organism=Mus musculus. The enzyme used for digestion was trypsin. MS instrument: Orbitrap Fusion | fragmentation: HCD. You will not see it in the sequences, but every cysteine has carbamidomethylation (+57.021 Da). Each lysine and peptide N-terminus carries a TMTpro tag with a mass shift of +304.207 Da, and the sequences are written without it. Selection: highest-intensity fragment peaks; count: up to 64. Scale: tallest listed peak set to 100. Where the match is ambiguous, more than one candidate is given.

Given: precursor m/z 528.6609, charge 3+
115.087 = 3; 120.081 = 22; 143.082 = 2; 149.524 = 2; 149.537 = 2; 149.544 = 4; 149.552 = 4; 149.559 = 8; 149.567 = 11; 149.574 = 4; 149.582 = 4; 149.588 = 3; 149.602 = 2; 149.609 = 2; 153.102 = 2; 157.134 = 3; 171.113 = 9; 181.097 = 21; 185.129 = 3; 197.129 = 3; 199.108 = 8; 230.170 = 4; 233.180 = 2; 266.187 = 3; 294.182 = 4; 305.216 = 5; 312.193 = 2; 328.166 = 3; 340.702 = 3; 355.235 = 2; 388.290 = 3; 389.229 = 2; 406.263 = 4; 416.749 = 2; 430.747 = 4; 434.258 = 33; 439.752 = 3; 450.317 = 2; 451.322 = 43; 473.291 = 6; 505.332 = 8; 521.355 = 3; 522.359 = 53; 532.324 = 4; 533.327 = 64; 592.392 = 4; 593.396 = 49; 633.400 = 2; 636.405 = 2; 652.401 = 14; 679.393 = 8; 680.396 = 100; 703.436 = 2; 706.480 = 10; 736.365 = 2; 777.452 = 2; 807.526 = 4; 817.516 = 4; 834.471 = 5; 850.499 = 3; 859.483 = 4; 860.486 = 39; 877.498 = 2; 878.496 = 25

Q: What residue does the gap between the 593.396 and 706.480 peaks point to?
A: Gap of 113.084 observed, consistent with residue mass 113.084 for leucine or isoleucine (L/I).

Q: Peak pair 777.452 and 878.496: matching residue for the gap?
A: Here the gap is 101.044, a match for threonine (T) with its residue mass of 101.048.

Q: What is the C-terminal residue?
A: Residue: lysine (K).

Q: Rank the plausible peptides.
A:
1. EVFPTLAAK (prob. 99%)

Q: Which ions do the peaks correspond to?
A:
* 680.40 = b3
* 533.33 = b2
* 522.36 = y2
* 593.40 = y3
* 451.32 = y1
* 860.49 = b5-H2O
* 434.26 = b1
* 878.50 = b5
* 120.08 = immonium F
* 181.10 = internal-PT-H2O
* 652.40 = a3
* 706.48 = y4
* 171.11 = internal-PT-CO
* 199.11 = internal-PT
* 505.33 = a2
* 305.22 = whole tag
* 406.26 = a1
* 294.18 = internal-PTL-H2O
* 807.53 = y5
* 115.09 = internal-AA-CO
* 850.50 = a5
* 157.13 = internal-LA-CO
* 185.13 = internal-LA
* 777.45 = b4
* 143.08 = internal-AA
* 312.19 = internal-PTL